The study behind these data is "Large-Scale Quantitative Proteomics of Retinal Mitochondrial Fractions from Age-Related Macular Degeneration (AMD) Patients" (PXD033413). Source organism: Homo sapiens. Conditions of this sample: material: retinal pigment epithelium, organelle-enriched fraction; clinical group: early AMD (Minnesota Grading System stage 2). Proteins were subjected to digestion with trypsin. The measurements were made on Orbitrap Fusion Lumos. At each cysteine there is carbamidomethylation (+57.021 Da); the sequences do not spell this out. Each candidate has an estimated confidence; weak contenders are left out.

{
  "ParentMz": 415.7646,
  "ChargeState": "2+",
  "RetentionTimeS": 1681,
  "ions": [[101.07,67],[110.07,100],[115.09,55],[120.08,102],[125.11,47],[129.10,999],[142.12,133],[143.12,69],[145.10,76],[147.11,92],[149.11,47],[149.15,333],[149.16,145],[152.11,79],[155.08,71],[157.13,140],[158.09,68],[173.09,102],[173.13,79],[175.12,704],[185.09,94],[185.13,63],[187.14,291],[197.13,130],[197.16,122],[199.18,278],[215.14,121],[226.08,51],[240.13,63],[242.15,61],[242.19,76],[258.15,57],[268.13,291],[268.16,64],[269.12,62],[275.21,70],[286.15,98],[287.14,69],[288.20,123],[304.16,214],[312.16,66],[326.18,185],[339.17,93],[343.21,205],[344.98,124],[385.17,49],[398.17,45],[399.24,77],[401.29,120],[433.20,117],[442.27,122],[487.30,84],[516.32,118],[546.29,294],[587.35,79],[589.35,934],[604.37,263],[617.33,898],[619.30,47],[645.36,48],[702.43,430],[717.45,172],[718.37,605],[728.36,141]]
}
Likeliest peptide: KLFT(-18.01)AIR (prob. 85%)
Molecular formula: C40H67N11O8 | Theoretical neutral mass: 829.5174 Da | Precursor error: -3.3 ppm | Share of listed intensity explained: 25% | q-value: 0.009 | Order not fixed by the main ion series: T4-A5
Matched peaks: immonium F (120.08), y1-NH3 (158.09), y1 (175.12), b2 (242.19), y2 (288.20), y6-NH3 2+ (343.21), y4 (442.27), y5 (589.35), y6 (702.43)